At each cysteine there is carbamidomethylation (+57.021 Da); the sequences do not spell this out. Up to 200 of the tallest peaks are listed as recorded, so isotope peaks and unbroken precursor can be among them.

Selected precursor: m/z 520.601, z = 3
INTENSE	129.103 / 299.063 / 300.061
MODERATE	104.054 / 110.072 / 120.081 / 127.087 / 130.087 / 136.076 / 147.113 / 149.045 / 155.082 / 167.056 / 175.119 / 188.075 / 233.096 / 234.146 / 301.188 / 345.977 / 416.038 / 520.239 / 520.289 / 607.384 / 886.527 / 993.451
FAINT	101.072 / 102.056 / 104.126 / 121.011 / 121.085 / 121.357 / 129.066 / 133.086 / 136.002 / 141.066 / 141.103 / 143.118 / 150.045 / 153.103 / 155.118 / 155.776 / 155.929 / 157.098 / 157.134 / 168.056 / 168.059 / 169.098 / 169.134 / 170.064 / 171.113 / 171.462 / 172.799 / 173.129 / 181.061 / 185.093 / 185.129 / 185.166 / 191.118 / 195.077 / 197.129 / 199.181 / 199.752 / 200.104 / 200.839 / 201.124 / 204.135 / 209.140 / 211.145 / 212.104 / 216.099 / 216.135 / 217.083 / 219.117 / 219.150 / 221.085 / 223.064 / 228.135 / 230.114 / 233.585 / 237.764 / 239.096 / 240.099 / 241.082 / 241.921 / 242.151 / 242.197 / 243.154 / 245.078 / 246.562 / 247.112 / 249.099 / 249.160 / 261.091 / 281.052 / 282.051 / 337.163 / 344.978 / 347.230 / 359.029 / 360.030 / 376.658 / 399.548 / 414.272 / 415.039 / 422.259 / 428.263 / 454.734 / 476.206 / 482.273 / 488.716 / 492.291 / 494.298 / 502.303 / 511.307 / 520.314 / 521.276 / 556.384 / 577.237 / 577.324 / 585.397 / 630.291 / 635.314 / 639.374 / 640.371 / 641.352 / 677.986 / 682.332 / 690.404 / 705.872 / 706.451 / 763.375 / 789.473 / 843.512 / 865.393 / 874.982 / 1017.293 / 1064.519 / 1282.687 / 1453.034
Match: MEQEAQHVLFLSK [99%]
Modifications: none; Elemental formula: C69H110N18O21S; Calculated mass: 1558.7814 Da; Matched intensity: 29%; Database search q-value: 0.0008; Protein match: Coiled-coil domain-containing protein 137 (Ccdc137, Q8R0K4); Protein's organism: Mus musculus; Measured neutral mass: 1558.781 Da; Residues the ladder does not order: M1-E2, Q3-Q6
Matched peaks: 101.072 -> Q immonium, 102.056 -> E immonium, 104.054 -> M immonium, 110.072 -> H immonium, 120.081 -> F immonium, 121.085 -> F immonium isotope, 129.103 -> y1-H2O, 130.087 -> y1-NH3, 147.113 -> y1, 216.135 -> y2-H2O, 233.096 -> a2, 234.146 -> y2, 261.091 -> b2, 337.163 -> internal AQH, 347.230 -> y3, 422.259 -> y7++, 494.298 -> y4, 577.324 -> y10-H2O++, 607.384 -> y5, 641.352 -> y11-H2O++, 705.872 -> y12-H2O++, 706.451 -> y6, 843.512 -> y7, 1282.687 -> y11-NH3

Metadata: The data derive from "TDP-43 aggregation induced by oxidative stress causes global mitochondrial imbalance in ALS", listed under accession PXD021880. organism=Mus musculus. Cleaved with trypsin. The instrument used was Q Exactive HF. Fragment peaks have been charge-reduced to 1+ wherever their charge could be determined.